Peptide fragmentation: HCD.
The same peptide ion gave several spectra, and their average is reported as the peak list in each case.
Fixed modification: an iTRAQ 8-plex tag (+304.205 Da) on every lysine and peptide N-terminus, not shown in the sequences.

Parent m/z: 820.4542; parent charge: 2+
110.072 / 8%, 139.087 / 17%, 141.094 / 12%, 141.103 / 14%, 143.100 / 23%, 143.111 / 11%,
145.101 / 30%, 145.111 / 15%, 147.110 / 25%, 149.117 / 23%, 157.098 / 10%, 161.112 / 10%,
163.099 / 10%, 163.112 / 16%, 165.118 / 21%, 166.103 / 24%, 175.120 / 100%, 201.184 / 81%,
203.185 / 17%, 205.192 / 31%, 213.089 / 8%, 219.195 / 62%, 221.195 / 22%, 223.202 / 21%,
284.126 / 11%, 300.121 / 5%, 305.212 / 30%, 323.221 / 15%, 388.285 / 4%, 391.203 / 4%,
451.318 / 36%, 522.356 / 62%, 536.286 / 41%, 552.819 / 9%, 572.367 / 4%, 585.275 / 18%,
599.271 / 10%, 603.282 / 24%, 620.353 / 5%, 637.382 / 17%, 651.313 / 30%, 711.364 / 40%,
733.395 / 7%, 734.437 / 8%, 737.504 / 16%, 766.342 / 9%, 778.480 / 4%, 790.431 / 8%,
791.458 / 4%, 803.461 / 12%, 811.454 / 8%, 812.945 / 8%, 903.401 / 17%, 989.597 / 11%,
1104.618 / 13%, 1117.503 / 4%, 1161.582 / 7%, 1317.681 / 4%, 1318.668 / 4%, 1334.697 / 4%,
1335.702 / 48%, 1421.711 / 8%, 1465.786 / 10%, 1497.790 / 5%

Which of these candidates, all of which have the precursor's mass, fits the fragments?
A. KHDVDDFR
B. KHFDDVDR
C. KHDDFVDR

KHDDFVDR, choice C. b and y ions matched to peaks: 9 for A, 6 for B and 11 for C.

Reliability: 99%
Labelled peaks:
110.072 imm. H
175.120 y1
305.212 cleaved tag
536.286 y4
552.819 b4²⁺
651.313 y5
733.395 b7²⁺
737.504 b1
766.342 y6
811.454 p-H2O²⁺
903.401 y7
989.597 b3
1104.618 b4
1465.786 b7